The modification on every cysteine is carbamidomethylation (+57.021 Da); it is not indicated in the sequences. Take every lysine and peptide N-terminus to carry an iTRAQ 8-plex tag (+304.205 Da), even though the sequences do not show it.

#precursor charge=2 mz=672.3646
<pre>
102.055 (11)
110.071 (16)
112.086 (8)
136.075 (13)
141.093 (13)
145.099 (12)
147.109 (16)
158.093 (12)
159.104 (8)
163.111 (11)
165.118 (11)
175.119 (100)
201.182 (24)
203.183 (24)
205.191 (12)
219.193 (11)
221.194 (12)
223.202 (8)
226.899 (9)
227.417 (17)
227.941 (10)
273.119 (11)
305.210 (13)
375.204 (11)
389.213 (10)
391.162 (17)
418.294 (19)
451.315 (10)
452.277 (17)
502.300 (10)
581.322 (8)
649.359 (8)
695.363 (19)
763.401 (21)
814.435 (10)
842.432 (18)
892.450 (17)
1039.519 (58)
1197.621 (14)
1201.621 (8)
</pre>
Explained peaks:
E immonium 102.055
R-NH3 immonium 112.086
y1-NH3+ 158.093
y1+ 175.119
y2-NH3+ 273.119
tag ion 305.210
int(NFL) 375.204
y3+ 389.213
int(ENF) 391.162
b1+ 452.277
y4+ 502.300
b2+ 581.322
y5+ 649.359
b3+ 695.363
y6+ 763.401
a4+ 814.435
b4+ 842.432
y7+ 892.450
First choice: FENFLVDR
Probability: 99%
Modifications: only the fixed ones | Formula: C55[13C]7H94N15[15N]O17 | Calculated monoisotopic mass: 1342.7188 Da | Mass error: -3.1 ppm | Cleavages seen: 6 of 7 | Neutral mass: 1342.715 Da

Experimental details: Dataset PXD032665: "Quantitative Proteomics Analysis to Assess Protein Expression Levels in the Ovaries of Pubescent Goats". Taxon: Capra hircus. Sample details: strain: Anhui white goat; material: ovary; itraq mix: prepubertal and pubertal ovaries. Digestion: trypsin. Acquisition instrument: Q Exactive HF.